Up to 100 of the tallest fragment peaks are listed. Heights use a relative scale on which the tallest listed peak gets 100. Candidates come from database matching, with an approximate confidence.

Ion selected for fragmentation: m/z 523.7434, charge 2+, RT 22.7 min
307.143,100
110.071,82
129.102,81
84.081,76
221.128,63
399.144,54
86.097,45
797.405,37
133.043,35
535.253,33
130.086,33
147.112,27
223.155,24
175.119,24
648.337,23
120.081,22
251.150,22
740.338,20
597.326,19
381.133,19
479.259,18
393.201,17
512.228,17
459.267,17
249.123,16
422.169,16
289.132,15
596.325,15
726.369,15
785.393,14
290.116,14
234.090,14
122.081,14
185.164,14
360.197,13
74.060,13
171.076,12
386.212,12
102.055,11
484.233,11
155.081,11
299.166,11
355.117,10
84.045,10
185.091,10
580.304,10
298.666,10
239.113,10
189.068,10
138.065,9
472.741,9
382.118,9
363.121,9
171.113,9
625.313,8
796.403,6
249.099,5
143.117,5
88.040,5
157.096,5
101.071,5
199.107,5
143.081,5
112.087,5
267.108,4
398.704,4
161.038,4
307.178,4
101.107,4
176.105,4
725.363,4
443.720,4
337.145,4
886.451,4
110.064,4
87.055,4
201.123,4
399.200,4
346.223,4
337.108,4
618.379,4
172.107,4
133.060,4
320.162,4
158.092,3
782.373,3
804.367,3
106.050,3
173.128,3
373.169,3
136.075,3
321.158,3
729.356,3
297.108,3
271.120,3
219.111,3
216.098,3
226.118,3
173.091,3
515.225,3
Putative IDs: {"C[Carbamidomethyl]THILDC[Carbamidomethyl]K": "confident, 99%"}
Chemical formula: C42H71N13O14S2
Monoisotopic mass: 1045.4685 Da
Matched intensity: 59%
Bonds covered: 7 of 7
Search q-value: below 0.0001
Protein's organism: Mytilus edulis
Neutral mass: 1045.472 Da
Residues the ladder does not order: none
Marked peaks: 74.060 immonium T, 84.081 immonium K-NH3, 86.097 immonium L/I, 88.040 immonium D, 101.107 immonium K, 110.071 immonium H, 129.102 y1-H2O, 130.086 y1-NH3, 133.043 a1, 147.112 y1, 223.155 internal-HI-CO, 234.090 a2, 239.113 internal-TH, 251.150 internal-HI, 289.132 y2-H2O, 290.116 y2-NH3, 307.143 y2, 381.133 b3-H2O, 393.201 y6++, 399.144 b3, 422.169 y3, 443.720 y7++, 479.259 internal-HILD, 484.233 a4, 512.228 b4, 515.225 precursor-NH3++, 535.253 y4, 625.313 b5, 648.337 y5, 740.338 b6, 785.393 y6, 886.451 y7

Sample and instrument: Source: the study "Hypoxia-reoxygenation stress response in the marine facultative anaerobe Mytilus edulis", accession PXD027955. Sample from Mytilus edulis. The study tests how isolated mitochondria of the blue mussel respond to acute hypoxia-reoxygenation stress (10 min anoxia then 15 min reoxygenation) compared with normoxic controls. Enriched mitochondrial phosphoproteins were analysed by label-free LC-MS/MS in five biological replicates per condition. Sample conditions: material: digestive gland mitochondria; extract: phosphoprotein enrichment; treatment: normoxic control. Digestion: trypsin. MS instrument: Q Exactive.